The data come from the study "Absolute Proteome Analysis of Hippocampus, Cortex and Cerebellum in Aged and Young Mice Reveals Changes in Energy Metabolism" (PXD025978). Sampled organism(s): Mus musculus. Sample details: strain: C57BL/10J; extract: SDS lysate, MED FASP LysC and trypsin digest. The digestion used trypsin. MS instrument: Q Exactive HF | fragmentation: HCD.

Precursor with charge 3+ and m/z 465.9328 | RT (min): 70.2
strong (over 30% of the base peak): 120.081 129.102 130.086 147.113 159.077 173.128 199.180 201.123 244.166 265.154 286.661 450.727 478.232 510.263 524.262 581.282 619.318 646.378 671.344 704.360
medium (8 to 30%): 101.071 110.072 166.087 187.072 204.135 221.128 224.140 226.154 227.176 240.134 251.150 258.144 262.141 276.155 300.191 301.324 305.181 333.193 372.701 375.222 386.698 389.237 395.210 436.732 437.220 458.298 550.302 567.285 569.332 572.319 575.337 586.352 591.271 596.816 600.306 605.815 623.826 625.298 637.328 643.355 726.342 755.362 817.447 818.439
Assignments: 147.113 y1 +K; 276.155 y2 +E; 389.237 y3 +I; 575.337 y5 +SV; 646.378 y6 +A; 251.150 b2 +IH; 437.220 b4 +GE; 550.302 b5 +I; 637.328 b6 +S; 129.102 y1-18; 130.086 y1-17; 258.144 y2-18; 619.318 b6-18; 110.072 immonium H
Matches:
1) IHGEISIASVIEK | 99%
Modifications: none
Error: -0.3 ppm
Bond coverage: 9 of 12
Taxon: Mus musculus
Observed mass: 1394.777 Da